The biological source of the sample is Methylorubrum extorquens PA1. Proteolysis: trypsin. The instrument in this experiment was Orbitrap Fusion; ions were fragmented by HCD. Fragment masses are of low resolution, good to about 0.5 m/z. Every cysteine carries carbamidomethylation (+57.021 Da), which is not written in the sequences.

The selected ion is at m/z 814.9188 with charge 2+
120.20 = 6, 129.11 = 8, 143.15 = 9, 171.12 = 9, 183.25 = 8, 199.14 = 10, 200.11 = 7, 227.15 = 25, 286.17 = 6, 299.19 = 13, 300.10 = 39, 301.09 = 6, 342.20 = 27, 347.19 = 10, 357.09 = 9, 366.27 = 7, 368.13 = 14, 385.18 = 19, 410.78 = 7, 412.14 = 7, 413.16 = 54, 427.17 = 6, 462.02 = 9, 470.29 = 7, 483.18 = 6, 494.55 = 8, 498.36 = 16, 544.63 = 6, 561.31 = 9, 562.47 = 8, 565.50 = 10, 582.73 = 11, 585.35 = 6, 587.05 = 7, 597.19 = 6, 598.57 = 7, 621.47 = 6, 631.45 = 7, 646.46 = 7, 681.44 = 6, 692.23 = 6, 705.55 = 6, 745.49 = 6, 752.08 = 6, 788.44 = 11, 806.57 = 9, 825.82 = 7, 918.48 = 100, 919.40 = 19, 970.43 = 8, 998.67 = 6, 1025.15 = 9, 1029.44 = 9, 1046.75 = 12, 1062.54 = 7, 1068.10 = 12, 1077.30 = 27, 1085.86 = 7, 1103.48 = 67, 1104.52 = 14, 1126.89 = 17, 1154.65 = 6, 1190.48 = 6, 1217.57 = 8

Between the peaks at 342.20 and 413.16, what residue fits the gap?
Difference 70.96, in line with alanine (A) (residue mass 71.04).

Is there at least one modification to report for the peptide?
No modifications to list.

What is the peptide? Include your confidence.
- ILDAIGQPEMVDTAR - 0.99

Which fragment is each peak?
y8+ (918.48) | y10+ (1103.48) | b4+ (413.16) | b3+ (342.20) | b2+ (227.15) | a4+ (385.18) | a5+ (498.36) | y10+ M+1 (1104.52) | y3+ (347.19) | a2+ (199.14) | b6-H2O+ (565.50) | y4+ (462.02) | y9-NH3+ (1029.44) | y5+ (561.31) | y6+ (692.23)